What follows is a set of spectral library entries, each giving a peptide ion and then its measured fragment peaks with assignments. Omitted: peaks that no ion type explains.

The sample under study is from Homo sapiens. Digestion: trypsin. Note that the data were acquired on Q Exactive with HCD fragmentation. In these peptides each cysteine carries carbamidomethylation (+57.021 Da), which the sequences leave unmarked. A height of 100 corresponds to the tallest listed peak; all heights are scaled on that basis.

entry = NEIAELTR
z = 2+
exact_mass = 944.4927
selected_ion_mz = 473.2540
74.060   2% imm(T); 84.045   5% imm(E-H2O); 86.097   33% imm(L/I)
87.056   14% a1; 102.055   16% imm(E); 112.087   1% imm(R-NH3)
157.134   1% IA-CO internal; 158.092   2% y1-NH3; 173.092   1% AE-CO internal
175.119   10% y1; 185.128   2% IA internal; 197.128   3% LT-H2O internal
201.087   3% AE internal; 215.139   4% LT internal; 216.098   41% a2
226.082   20% b2-H2O; 227.066   3% b2-NH3; 244.093   50% b2
259.139   4% y2-NH3; 276.167   6% y2; 314.170   3% EIA internal
339.166   2% b3-H2O; 340.150   4% b3-NH3; 357.176   14% b3
372.224   3% y3-NH3; 389.250   21% y3; 415.220   1% AELT internal
500.282   3% y4-H2O; 501.271   1% y4-NH3; 518.293   24% y4
571.319   3% y5-H2O; 572.306   2% y5-NH3; 589.330   100% y5
684.400   2% y6-H2O; 685.394   1% y6-NH3; 702.414   67% y6
813.440   1% y7-H2O; 831.459   3% y7
//
P(correct): 0.99

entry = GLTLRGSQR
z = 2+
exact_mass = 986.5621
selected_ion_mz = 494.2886
74.061   16% imm(T); 84.045   16% imm(Q-NH3); 86.097   58% imm(L/I)
101.071   16% imm(Q); 112.087   29% imm(R-NH3); 143.118   100% a2
157.109   5% y1-H2O; 158.093   14% y1-NH3; 171.113   43% b2
175.119   85% y1; 187.144   49% LT-CO internal; 215.139   16% LT internal
244.165   6% a3; 254.149   12% b3-H2O; 272.160   30% b3
303.177   5% y2; 350.198   7% y6-NH3(2+); 358.711   10% y6(2+)
367.233   6% b4-H2O; 390.211   5% y3; 400.722   20% y7-NH3(2+)
409.235   9% y7(2+); 428.262   3% TLRG internal; 447.230   47% y4
457.266   6% y8-NH3(2+); 485.283   34% p-H2O(2+); 485.779   54% p-NH3(2+)
541.348   12% b5; 586.306   45% y5-NH3; 685.405   11% b7
699.389   32% y6-NH3; 785.465   19% a8; 800.436   58% y7-NH3
813.456   39% b8
//
P(correct): 0.98

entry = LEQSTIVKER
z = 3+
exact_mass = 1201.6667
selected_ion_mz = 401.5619
84.045   14% imm(E-H2O); 84.081   17% imm(K-NH3); 86.097   100% imm(L/I)
101.071   9% imm(Q); 102.055   12% imm(E); 112.087   3% imm(R-NH3)
158.092   4% y1-NH3; 175.119   19% y1; 198.087   3% QS-H2O internal
215.139   29% a2; 216.098   3% QS internal; 240.098   11% EQ-H2O internal
243.133   9% b2; 258.109   4% EQ internal; 266.167   2% y4(2+)
304.164   6% y2; 322.708   2% y5(2+); 373.235   4% y6(2+)
415.230   2% y3-NH3; 416.748   8% y7(2+); 432.256   24% y3
471.772   21% y8-H2O(2+); 472.266   28% y8-NH3(2+); 480.776   5% y8(2+)
514.296   3% y4-NH3; 531.325   36% y4; 536.293   13% y9-H2O(2+)
545.299   5% y9(2+); 644.409   13% y5; 745.455   14% y6
832.488   23% y7; 943.524   2% y8-NH3
//
P(correct): 0.99

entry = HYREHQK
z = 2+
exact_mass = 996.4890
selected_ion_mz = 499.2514
84.045   7% imm(E-H2O); 84.081   48% imm(K-NH3); 101.071   26% imm(Q)
101.108   3% imm(K); 110.072   100% imm(H); 129.102   33% y1-H2O
130.086   11% y1-NH3; 147.113   18% y1; 257.161   16% y2-H2O
258.145   21% y2-NH3; 273.135   18% a2; 275.170   7% y2
301.130   17% b2; 362.170   23% b5(2+); 417.187   5% b6-H2O(2+)
417.687   7% b6-NH3(2+); 426.198   59% b6(2+); 490.247   19% p-H2O(2+)
490.740   50% p-NH3(2+); 558.281   5% a4; 586.272   15% b4
695.334   17% a5; 697.372   17% y5; 723.333   48% b5
823.390   6% a6; 843.412   9% y6-NH3; 851.384   12% b6
860.439   36% y6
//
P(correct): 0.95

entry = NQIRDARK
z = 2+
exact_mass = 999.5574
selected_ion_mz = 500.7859
84.045   2% imm(Q-NH3); 84.081   14% imm(K-NH3); 86.097   4% imm(L/I)
87.056   4% a1; 112.087   2% imm(R-NH3); 129.102   18% y1-H2O
130.086   4% y1-NH3; 147.113   6% y1; 226.082   4% b2-NH3
228.146   2% AR internal; 243.108   13% b2; 357.224   3% y3-NH3
374.250   63% y3; 427.733   19% b7(2+); 435.252   3% y7-NH3(2+)
471.270   2% y4-H2O; 489.278   4% y4; 491.781   17% p-H2O(2+)
492.273   50% p-NH3(2+); 512.293   2% b4; 610.291   2% b5-NH3
627.320   100% b5; 741.433   8% y6-NH3
//
P(correct): 0.90

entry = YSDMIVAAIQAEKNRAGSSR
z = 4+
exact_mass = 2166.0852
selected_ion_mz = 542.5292
171.112   10% VA internal; 175.119   12% y1; 185.164   10% IV-CO internal
200.102   4% QA internal; 203.065   4% SD internal; 213.159   7% IV internal
217.136   9% MI-CO internal; 219.079   10% DM-CO internal; 223.107   26% a2
233.092   4% b2-H2O; 242.149   8% IQ internal; 245.131   5% MI internal
247.074   17% DM internal; 251.100   8% b2; 334.106   17% SDM internal
348.117   7% b3-H2O; 360.157   10% DMI internal; 366.128   14% b3
438.243   7% y8(2+); 439.572   4% y12(3+); 447.188   7% SDMI internal
486.930   8% y14(3+); 502.763   6% y9(2+); 519.952   8% y15(3+)
538.282   25% y10(2+); 557.647   5% y16(3+); 593.310   6% y11-H2O(2+)
593.799   14% y11-NH3(2+); 601.323   3% y17(3+); 602.311   36% y11(2+)
658.853   29% y12(2+); 685.856   4% y13-NH3(2+); 691.313   4% b6-H2O
694.372   49% y13(2+); 709.323   18% b6; 721.377   9% y14-NH3(2+)
729.890   100% y14(2+); 770.913   9% y15-NH3(2+); 779.424   87% y15(2+)
835.965   22% y16(2+)
//
P(correct): 0.99